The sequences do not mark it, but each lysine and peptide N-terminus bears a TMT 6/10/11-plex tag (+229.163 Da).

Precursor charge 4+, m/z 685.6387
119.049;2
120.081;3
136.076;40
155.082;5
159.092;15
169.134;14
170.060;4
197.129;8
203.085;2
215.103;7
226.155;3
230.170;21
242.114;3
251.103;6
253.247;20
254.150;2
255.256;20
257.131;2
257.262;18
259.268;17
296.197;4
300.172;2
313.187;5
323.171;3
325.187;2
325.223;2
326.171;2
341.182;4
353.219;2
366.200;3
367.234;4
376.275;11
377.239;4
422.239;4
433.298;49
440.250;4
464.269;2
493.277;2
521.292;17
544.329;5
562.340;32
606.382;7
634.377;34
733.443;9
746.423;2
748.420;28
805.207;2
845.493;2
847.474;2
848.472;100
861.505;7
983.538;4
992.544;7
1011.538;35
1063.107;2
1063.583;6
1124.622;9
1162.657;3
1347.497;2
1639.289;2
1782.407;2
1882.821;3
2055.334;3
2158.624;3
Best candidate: FSGLVDYIISGPVVAMIWEGK
ID confidence: very high
Chemical formula: C124[13C]8H205N25[15N]2O33S; Mass error: +4.9 ppm; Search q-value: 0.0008
Peak identities: 376.275 y1, 433.298 y2, 562.340 y3, 748.420 y4, 861.505 y5, 992.544 y6, 1063.583 y7, 1162.657 y8, 377.239 b1, 464.269 b2, 521.292 b3, 634.377 b4, 733.443 b5, 848.472 b6, 1011.538 b7, 1124.622 b8, 544.329 y3-H2O, 366.200 y4-NH3++, 606.382 a4, 983.538 a7, 155.082 int(GP), 169.134 int(PV-CO), 197.129 int(PV), 203.085 int(AM), 215.103 int(VD), 242.114 int(SGP), 254.150 int(GPV), 296.197 int(PVV), 300.172 int(IW), 341.182 int(SGPV), 353.219 int(GPVV), 367.234 int(PVVA), 120.081 F immonium, 136.076 Y immonium, 159.092 W immonium, 230.170 tag ion

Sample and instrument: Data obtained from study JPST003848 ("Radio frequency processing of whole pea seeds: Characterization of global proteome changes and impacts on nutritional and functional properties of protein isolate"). Sample: Lathyrus oleraceus subsp. oleraceus. Protein isolate from pea seeds, TMT labelling, fractionation into 8 fractions per plex, LC-MS/MS on Q Exactive. Sample conditions: material: seed protein isolate. Proteins were proteolysed with trypsin. Instrument: Q Exactive.